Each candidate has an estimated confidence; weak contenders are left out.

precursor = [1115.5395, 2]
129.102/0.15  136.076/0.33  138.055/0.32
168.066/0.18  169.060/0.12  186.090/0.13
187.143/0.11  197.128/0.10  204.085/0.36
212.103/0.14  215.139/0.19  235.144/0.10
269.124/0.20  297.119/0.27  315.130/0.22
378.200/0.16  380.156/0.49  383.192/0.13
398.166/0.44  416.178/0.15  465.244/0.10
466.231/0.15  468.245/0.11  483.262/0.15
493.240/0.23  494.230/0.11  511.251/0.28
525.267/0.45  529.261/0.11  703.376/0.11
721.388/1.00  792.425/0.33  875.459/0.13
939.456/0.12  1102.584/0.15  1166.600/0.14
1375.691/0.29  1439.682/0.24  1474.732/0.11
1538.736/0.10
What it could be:
1. EGQTLYVGTN(deam)GGLM(ox)APVGGTYK (confidence 0.95)
Precursor mass error: +0.9 ppm
Matched intensity: 64%
From protein: SMP-30/Gluconolactonase/LRE-like region domain-containing protein (NFIA_095630, A1DAQ3)
Position in protein: 335-356
Observed mass: 2229.064 Da
Fragment assignments: 129.102: y1-H2O; 136.076: imm(Y); 169.060: b2-H2O; 187.143: int. TL-CO; 197.128: int. PV; 215.139: int. TL; 297.119: b3-H2O; 315.130: b3; 378.200: int. TLY; 398.166: b4-H2O; 416.178: b4; 468.245: y4; 511.251: b5-H2O; 525.267: y5; 529.261: b5; 703.376: y7-H2O; 721.388: y7; 792.425: y8; 875.459: y9-CH4SO; 939.456: y9; 1102.584: y12-CH4SO; 1375.691: y15-CH4SO; 1439.682: y15

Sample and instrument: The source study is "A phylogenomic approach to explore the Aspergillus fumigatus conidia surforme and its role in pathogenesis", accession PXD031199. Recorded for this sample: material: conidial surface peptides (trypsin shaving); medium: potato dextrose agar. Digestion protease: trypsin. Instrument = Q Exactive HF.